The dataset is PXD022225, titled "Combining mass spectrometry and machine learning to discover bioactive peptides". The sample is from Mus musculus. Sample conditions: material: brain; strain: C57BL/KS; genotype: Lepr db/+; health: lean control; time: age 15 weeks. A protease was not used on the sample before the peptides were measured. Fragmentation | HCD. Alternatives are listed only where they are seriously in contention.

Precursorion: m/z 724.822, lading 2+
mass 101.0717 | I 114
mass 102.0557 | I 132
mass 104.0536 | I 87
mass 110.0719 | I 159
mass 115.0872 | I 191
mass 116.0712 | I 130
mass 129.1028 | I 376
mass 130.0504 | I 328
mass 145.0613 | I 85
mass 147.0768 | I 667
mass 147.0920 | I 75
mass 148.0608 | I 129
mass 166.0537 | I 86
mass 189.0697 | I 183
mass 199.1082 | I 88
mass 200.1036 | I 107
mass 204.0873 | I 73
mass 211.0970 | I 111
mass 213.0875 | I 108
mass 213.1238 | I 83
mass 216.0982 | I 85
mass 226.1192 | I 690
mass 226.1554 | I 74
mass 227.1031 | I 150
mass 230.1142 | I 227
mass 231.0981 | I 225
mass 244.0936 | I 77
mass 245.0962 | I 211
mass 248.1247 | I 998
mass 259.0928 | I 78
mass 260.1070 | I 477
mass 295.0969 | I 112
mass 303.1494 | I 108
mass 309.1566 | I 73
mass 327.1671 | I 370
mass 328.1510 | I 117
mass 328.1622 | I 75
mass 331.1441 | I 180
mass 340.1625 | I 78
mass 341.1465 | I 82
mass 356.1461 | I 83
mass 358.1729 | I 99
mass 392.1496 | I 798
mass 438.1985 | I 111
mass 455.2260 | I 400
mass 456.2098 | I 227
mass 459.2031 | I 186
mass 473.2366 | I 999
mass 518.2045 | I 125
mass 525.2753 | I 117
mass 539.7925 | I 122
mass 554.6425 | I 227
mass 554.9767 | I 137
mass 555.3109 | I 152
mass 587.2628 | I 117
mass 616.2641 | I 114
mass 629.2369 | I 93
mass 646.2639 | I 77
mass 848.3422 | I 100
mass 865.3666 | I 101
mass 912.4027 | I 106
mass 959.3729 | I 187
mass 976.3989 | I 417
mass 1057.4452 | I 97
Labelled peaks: 101.0717 Q immonium; 104.0536 M immonium; 130.0504 y1-17; 147.0768 y1; 189.0697 b2; 200.1036 int AQ; 226.1192 int QP; 230.1142 y2-18; 231.0981 y2-17; 248.1247 y2; 260.1070 b3; 303.1494 a4; 309.1566 int PQT-18; 327.1671 int PQT; 328.1622 int GAAQ; 331.1441 b4; 340.1625 int NQP; 358.1729 y3-18; 455.2260 y4-18; 456.2098 y4-17; 459.2031 b5; 473.2366 y4; 587.2628 b7; 848.3422 b9; 912.4027 b10-64; 959.3729 b10-17; 976.3989 b10
Rank 1: MGAAQGAM(ox)NQPQTQ
Assignment confidence: 0.99
Next best: n/a
Mods: oxidation on M8 | Cleavages seen: 9 of 13 | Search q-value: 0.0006 | Taxon: Mus musculus | Observed mass: 1447.629 Da | Stretches of unproven order: M1-G2, G6-A7, M8-N9, P11-Q12